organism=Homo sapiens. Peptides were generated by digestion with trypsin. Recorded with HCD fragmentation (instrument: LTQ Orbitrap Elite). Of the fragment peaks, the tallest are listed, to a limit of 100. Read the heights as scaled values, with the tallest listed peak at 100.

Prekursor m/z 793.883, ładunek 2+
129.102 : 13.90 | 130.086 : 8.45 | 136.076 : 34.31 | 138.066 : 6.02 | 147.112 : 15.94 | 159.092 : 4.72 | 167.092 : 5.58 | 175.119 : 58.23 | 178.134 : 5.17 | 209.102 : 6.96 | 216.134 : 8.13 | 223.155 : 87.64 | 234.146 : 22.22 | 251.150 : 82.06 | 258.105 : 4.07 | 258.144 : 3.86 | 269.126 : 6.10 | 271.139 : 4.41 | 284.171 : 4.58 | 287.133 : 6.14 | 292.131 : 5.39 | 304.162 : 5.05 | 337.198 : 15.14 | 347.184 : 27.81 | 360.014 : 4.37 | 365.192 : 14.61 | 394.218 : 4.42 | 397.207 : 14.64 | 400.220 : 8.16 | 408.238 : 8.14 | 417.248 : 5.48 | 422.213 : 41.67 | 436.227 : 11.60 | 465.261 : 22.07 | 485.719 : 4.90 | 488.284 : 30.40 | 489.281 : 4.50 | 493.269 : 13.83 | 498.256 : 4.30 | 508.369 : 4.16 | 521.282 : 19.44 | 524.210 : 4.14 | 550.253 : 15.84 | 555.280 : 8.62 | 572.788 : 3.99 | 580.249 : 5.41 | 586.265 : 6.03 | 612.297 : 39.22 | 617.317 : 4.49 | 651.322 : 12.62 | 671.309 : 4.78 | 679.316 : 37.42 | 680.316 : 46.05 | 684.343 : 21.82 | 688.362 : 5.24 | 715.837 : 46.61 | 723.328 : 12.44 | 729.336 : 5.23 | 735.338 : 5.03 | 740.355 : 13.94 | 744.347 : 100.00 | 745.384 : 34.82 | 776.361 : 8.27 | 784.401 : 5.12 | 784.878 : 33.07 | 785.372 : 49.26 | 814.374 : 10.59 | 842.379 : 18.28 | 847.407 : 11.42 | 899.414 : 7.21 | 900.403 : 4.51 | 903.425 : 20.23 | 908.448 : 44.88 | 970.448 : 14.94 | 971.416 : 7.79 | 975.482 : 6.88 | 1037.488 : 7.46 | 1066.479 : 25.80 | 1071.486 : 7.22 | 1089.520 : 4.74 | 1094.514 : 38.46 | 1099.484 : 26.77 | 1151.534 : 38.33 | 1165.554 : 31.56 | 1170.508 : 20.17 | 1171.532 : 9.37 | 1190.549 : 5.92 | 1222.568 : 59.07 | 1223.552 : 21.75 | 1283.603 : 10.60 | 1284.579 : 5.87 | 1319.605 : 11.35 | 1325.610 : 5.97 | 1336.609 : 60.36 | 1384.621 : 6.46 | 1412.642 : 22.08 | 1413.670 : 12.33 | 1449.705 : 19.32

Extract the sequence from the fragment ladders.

A neutral mass of 1585.751 Da follows from the precursor at m/z 793.883 with charge 2+.

Series: y; read from: C-terminus; start: water plus a proton (19.018):
y1 147.112: +128.094 = K
y2 234.146: +87.034 = S
y3 397.207: +163.061 = Y
y4 498.256: +101.049 = T
y5 555.280: +57.024 = G
y6 612.297: +57.017 = G
y7 740.355: +128.058 = Q
y8 903.425: +163.070 = Y
y9 1066.479: +163.054 = Y
y10 1165.554: +99.075 = V
y11 1222.568: +57.014 = G
y12 1336.609: +114.041 = N
y13 1449.705: +113.096 = L/I
What remains between the final y ion and the whole peptide (MH+)? 137.05 = H

b-ion series, N-terminus onward, starting at 1.007 (a proton):
b2 251.150: +250.143 = perhaps H + L/I (order unknown)
b3 365.192: +114.042 = N
b4 422.213: +57.021 = G
b5 521.282: +99.069 = V
b6 684.343: +163.061 = Y
b7 847.407: +163.064 = Y
b8 975.482: +128.075 = Q
b 1089.520: +114.038 = tentatively N, or G + G
b 1190.549: +101.029 = T
MH+ less water exceeds the last b ion by 378.20, corresponding to an unread stretch

Match: HLNGVYYQGGTYSK, calculated mass 1585.753 Da. The steps do not tell L from I, so the letters chosen there are not shown by the ladders.

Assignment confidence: very high, 99%
Peaks accounted for:
129.102	y1-H2O
130.086	y1-NH3
136.076	immonium Y
147.112	y1
216.134	y2-H2O
223.155	a2
234.146	y2
251.150	b2
271.139	int(NGV)
337.198	a3
347.184	b3-H2O
365.192	b3
394.218	a4
397.207	y3
422.213	b4
498.256	y4
521.282	b5
555.280	y5
612.297	y6
684.343	b6
723.328	y7-NH3
740.355	y7
784.878	parent-H2O++
785.372	parent-NH3++
847.407	b7
903.425	y8
975.482	b8
1066.479	y9
1071.486	b10-H2O
1089.520	b10
1165.554	y10
1190.549	b11
1222.568	y11
1319.605	y12-NH3
1336.609	y12
1449.705	y13